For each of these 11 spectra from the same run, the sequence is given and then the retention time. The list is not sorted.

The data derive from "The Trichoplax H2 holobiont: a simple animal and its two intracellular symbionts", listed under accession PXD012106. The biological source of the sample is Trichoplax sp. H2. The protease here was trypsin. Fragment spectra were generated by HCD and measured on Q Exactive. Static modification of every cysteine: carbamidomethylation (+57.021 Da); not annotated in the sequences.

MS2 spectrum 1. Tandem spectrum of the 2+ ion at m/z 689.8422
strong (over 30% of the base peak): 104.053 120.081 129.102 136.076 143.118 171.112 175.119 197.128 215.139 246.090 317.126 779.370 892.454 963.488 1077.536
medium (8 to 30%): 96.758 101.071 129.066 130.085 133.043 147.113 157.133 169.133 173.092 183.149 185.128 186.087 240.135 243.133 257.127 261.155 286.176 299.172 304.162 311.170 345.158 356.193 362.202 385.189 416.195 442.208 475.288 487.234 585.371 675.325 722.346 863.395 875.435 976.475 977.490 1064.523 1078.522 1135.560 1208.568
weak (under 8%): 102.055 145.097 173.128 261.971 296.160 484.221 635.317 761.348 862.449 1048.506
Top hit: AVMNALGSCLTNK (prob. 99%)
Ions assigned:
104.053	imm M
129.102	y1-H2O
130.085	y1-NH3
133.043	imm C(cam)
143.118	a2
147.113	y1
157.133	internal AL-CO
171.112	b2
185.128	internal AL
186.087	internal NA
197.128	internal LT-H2O
215.139	internal LT
246.090	internal MN
261.155	y2
299.172	internal NAL
317.126	internal MNA
345.158	internal VMN
356.193	internal NALG
362.202	y3
416.195	b4
475.288	y4
487.234	b5
635.317	y5
722.346	y6
779.370	y7
875.435	y8-NH3
892.454	y8
963.488	y9
1077.536	y10
1208.568	y11
Recorded at 150.0 min

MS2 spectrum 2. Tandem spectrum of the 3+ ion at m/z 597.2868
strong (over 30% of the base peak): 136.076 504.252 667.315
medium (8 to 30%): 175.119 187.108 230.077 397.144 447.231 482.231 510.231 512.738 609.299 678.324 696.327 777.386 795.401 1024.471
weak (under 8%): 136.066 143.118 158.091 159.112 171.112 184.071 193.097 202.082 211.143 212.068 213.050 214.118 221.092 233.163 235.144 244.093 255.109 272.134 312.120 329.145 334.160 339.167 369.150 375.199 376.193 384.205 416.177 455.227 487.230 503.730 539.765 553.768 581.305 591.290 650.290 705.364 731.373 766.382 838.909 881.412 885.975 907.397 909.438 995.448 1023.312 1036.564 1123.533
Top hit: SGDHIVSVNDVYGGTNR (prob. 99%)
Ions assigned:
136.076	imm Y
158.091	y1-NH3
159.112	internal VS-CO
175.119	y1
187.108	internal VS
193.097	internal YG-CO
202.082	internal ND-CO
214.118	internal VN
221.092	internal YG
230.077	internal ND
272.134	y2-NH3
329.145	internal VND
334.160	y6²⁺
369.150	a4
397.144	b4
416.177	internal SVND
447.231	y4
455.227	b9²⁺
487.230	y5-NH3
503.730	b10-H2O²⁺
504.252	y5
510.231	b5
512.738	b10²⁺
553.768	b11-NH3²⁺
581.305	a6
591.290	y11²⁺
609.299	b6
650.290	y6-NH3
667.315	y6
678.324	b7-H2O
696.327	b7
766.382	y7
777.386	b8-H2O
795.401	b8
881.412	y8
909.438	b9
995.448	y9
1024.471	b10
1123.533	b11
Recorded at 121.7 min

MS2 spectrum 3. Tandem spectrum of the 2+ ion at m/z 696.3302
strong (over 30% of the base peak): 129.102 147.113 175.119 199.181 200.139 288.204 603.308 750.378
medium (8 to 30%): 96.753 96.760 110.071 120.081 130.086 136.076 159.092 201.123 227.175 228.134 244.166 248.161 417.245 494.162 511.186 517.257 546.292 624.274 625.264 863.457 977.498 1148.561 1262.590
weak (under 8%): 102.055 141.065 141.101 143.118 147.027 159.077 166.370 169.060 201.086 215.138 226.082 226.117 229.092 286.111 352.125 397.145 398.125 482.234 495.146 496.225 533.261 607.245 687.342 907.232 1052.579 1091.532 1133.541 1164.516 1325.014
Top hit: EGGGNNLFGEEIR (prob. 99%)
Ions assigned:
102.055	a1
120.081	imm F
159.077	a2
169.060	b2-H2O
175.119	y1
200.139	internal NL-CO
226.082	b3-H2O
228.134	internal NL
229.092	internal NN
288.204	y2
397.145	b5-H2O
398.125	b5-NH3
417.245	y3
511.186	b6-H2O
546.292	y4
603.308	y5
624.274	b7-H2O
625.264	b7-NH3
750.378	y6
863.457	y7
977.498	y8
1091.532	y9
1148.561	y10
1262.590	y12
Recorded at 158.2 min

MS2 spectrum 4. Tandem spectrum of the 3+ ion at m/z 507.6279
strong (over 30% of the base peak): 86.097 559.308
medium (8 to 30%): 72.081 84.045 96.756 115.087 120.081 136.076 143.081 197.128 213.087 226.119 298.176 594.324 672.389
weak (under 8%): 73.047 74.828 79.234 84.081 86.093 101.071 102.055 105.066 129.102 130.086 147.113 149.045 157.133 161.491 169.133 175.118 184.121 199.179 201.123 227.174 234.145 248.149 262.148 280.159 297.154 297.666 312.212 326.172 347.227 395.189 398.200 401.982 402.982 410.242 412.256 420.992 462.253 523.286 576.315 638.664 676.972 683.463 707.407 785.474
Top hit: AAPVTPQAILPDLSK (prob. 99%)
Ions assigned:
72.081	imm V
84.045	imm Q-NH3
84.081	imm K-NH3
86.097	imm L/I
101.071	imm Q
115.087	a2
129.102	y1-H2O
130.086	y1-NH3
143.081	b2
147.113	y1
169.133	internal PV-CO
197.128	internal PV
199.179	internal IL-CO
201.123	internal VT
213.087	internal PD
226.119	internal PQ
227.174	internal IL
234.145	y2
280.159	y5²⁺
297.154	internal PQA
298.176	internal PVT
326.172	internal LPD
347.227	y3
398.200	internal TPQA
410.242	internal PQAI
462.253	y4
523.286	internal PVTPQ
559.308	y5
594.324	internal PVTPQA
672.389	y6
785.474	y7
Recorded at 248.8 min

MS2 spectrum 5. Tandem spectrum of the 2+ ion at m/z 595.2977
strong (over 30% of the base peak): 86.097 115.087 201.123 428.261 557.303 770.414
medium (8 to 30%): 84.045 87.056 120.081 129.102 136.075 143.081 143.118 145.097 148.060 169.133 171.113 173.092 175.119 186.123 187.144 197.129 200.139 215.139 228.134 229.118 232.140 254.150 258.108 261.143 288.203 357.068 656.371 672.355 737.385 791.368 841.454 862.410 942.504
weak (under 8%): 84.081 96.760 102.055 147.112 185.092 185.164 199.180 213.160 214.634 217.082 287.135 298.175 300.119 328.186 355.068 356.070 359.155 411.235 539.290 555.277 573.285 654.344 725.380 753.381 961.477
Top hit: DIVACVEDLR (prob. 99%)
Ions assigned:
84.045	imm E-H2O
86.097	imm L/I
102.055	imm E
175.119	y1
201.123	a2
229.118	b2
288.203	y2
328.186	b3
791.368	y6
862.410	y7
961.477	y8
Likely interfering peptide: AADTTLVAVTANVEPVGR (3+), giving b2 143.081, y2 232.140, b3 258.108, b4 359.155, y4 428.261, y5 557.303, b6 573.285, y6 656.371, b7 672.355, y7 770.414, y8 841.454, y9 942.504
Recorded at 221.7 min

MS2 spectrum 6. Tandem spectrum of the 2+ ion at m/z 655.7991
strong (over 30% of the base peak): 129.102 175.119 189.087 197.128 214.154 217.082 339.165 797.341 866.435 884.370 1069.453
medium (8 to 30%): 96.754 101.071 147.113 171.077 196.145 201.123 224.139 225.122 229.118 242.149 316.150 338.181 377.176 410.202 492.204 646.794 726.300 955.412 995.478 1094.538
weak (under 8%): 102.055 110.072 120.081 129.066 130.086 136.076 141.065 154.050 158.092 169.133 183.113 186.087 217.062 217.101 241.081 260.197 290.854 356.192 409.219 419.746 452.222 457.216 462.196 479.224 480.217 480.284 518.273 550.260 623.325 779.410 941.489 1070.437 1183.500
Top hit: QLNASAAYDSDR (prob. 99%)
Ions assigned:
101.071	a1
136.076	imm Y
158.092	y1-NH3
175.119	y1
186.087	internal NA
214.154	a2
224.139	b2-H2O
225.122	b2-NH3
242.149	b2
338.181	b3-H2O
339.165	b3-NH3
356.192	b3
377.176	y3
409.219	b4-H2O
410.202	b4-NH3
492.204	y4
646.794	precursor-H2O²⁺
726.300	y6
797.341	y7
884.370	y8
955.412	y9
1069.453	y10
Recorded at 69.4 min

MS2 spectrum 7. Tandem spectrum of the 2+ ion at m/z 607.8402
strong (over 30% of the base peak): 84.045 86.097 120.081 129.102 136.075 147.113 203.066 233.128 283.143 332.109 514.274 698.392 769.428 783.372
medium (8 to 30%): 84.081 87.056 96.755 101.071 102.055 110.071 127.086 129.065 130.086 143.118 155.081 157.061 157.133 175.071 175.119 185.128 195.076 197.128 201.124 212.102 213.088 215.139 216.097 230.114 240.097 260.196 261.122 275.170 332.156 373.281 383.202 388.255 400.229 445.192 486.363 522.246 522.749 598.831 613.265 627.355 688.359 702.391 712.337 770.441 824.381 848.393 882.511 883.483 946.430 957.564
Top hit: QETNNAAILLK (prob. 99%)
Ions assigned:
84.045	imm E-H2O
84.081	imm K-NH3
86.097	imm L/I
87.056	imm N
101.071	a1
102.055	imm E
129.102	y1-H2O
130.086	y1-NH3
147.113	y1
230.114	a2
240.097	b2-H2O
260.196	y2
373.281	y3
486.363	y4
598.831	precursor-H2O²⁺
824.381	b8-H2O
957.564	y9
Likely interfering peptide: SDELAAINPQR (2+), giving y1 175.119, b2 203.066, b3 332.109, y3 400.229, b4 445.192, y4 514.274, y5 627.355, y6 698.392, y7 769.428, y8 882.511
Recorded at 118.7 min

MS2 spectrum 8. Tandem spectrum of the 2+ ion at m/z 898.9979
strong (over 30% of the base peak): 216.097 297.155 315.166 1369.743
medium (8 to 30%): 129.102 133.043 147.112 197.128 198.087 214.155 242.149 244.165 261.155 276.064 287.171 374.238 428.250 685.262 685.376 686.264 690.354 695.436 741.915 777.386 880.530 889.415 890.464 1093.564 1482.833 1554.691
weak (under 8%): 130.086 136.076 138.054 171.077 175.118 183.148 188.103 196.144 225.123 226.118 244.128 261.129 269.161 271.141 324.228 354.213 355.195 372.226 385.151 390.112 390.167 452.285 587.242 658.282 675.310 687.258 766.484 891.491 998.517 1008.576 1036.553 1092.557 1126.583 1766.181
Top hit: NTVIPTYQNAPLIQPK (prob. 99%)
Ions assigned:
129.102	y1-H2O
130.086	y1-NH3
136.076	imm Y
147.112	y1
188.103	a2
198.087	b2-H2O
214.155	internal IQ-CO
216.097	b2
226.118	internal QP
242.149	internal IQ
244.165	y2
287.171	a3
297.155	b3-H2O
315.166	b3
324.228	internal PLI
354.213	y3-H2O
355.195	y3-NH3
372.226	y3
428.250	b4
452.285	internal PLIQ
675.310	internal PTYQNA
685.376	y12²⁺
695.436	y6
741.915	y13²⁺
766.484	y7
880.530	y8
1008.576	y9
1369.743	y12
1482.833	y13
Recorded at 216.7 min

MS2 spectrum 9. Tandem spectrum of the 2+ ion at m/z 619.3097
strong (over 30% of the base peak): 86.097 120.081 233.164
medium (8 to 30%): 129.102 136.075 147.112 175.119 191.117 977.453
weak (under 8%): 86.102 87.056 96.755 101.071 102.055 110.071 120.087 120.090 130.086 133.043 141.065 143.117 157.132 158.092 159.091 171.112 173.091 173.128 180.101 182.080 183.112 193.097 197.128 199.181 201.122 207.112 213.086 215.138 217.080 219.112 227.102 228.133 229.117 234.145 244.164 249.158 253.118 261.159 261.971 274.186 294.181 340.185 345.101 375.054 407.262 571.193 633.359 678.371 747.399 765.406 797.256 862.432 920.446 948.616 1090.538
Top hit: FIDDNPELFK (prob. 99%)
Ions assigned:
86.097	imm L/I
87.056	imm N
102.055	imm E
120.081	imm F
129.102	y1-H2O
130.086	y1-NH3
147.112	y1
201.122	internal ID-CO
227.102	internal PE
229.117	internal ID
233.164	a2
261.159	b2
294.181	y2
340.185	internal PEL
345.101	internal DDN
407.262	y3
633.359	y5
747.399	y6
862.432	y7
977.453	y8
1090.538	y9
Recorded at 198.4 min

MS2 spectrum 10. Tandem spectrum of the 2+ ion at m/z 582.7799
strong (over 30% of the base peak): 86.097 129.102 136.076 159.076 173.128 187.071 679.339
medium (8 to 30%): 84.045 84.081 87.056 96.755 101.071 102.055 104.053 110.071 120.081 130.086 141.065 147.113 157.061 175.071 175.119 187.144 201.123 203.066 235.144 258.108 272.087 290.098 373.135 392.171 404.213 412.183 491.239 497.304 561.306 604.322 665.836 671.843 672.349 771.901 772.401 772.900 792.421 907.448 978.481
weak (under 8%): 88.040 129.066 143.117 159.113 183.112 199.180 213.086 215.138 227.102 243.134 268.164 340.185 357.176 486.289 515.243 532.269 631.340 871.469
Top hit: DAADLFQAGEK (prob. 99%)
Ions assigned:
84.045	imm E-H2O
84.081	imm K-NH3
86.097	imm L/I
88.040	a1
101.071	imm Q
102.055	imm E
120.081	imm F
129.066	internal AG
129.102	y1-H2O
130.086	y1-NH3
147.113	y1
159.076	a2
187.071	b2
258.108	b3
373.135	b4
404.213	y4
515.243	y5-NH3
532.269	y5
679.339	y6
792.421	y7
907.448	y8
978.481	y9
Recorded at 153.3 min

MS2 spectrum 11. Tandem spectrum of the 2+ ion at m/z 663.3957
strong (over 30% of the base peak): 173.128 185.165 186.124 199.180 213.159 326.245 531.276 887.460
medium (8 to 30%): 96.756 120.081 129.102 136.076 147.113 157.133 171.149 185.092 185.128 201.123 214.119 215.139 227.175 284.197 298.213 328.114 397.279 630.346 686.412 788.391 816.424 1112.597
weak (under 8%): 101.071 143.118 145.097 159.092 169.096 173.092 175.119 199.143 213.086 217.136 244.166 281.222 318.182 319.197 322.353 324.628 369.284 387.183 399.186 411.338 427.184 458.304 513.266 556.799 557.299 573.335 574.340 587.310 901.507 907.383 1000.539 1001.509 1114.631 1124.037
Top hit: LVLIAWVPDTAK (prob. 99%)
Ions assigned:
129.102	y1-H2O
145.097	internal TA-CO
147.113	y1
157.133	internal IA-CO
159.092	imm W
173.092	internal TA
185.092	internal PD-CO
185.128	internal IA
185.165	a2
199.180	internal LI-CO
201.123	y2-NH3
213.086	internal PD
213.159	b2
227.175	internal LI
298.213	internal LIA
319.197	y3
326.245	b3
397.279	internal VLIA
513.266	y5-H2O
531.276	y5
630.346	y6
816.424	y7
887.460	y8
1000.539	y9
Recorded at 291.2 min